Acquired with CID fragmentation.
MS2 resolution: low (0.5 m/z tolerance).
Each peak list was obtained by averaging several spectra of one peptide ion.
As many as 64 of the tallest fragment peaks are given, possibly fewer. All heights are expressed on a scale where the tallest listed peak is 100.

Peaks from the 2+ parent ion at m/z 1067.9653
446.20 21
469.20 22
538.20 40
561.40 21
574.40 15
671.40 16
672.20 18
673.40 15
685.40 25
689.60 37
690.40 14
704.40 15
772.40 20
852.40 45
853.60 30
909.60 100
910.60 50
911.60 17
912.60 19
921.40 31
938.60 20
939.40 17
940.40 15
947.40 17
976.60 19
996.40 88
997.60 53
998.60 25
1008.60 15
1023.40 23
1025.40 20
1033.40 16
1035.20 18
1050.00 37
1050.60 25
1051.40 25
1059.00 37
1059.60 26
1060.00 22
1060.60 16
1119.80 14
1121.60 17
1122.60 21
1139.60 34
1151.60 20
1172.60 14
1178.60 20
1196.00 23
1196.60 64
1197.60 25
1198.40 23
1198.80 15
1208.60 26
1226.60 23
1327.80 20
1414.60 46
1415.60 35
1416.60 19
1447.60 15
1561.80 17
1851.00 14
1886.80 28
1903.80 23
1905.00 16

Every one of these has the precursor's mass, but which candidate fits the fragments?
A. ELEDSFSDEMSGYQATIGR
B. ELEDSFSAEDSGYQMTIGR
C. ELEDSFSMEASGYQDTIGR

Answer: C, ELEDSFSMEASGYQDTIGR. Matched b and y ions per candidate: 7 for A, 8 for B and 16 for C.

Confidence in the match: 99%
Ion assignments: y4 446.20, b4-H2O 469.20, y5 561.40, b5 574.40, y6-H2O 671.40, y6 689.60, y6 isotope 690.40, y7 852.40, y7 isotope 853.60, y8 909.60, y8 isotope 910.60, b8-H2O 921.40, y9 996.40, y9 isotope 997.60, y10-NH3 or b9-H2O 1050.60, precursor-H2O(2+) 1059.00, b10-H2O 1121.60, b10 1139.60, y11-H2O 1178.60, y11 1196.60, y11 isotope 1197.60, b11-H2O 1208.60, b11 1226.60, y12 1327.80, y13 1414.60, y13 isotope 1415.60, y14 1561.80, b17-NH3 1886.80, b17 1903.80, b17 isotope 1905.00